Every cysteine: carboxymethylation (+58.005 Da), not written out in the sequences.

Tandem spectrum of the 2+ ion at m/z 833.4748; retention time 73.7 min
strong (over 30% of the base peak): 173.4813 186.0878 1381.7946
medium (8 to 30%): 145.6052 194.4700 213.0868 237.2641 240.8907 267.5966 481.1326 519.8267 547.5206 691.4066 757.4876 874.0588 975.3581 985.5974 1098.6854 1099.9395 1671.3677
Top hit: ANVPDAIDIALLELAK
Probability: 0.90
PTMs: none; Chemical formula: C75H128N18O24; Calculated monoisotopic mass: 1664.9349 Da; Precursor error: +0.1 ppm; Matched intensity: 40%; Bond coverage: 5 of 15; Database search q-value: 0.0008
Peak identities: y7 at 757.4876, y9 at 985.5974, y10 at 1098.6854, y13 at 1381.7946, y13²⁺ at 691.4066, b2 at 186.0878

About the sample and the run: organism=Mytilus edulis. Protease used: trypsin. The peptides were measured on Orbitrap Fusion.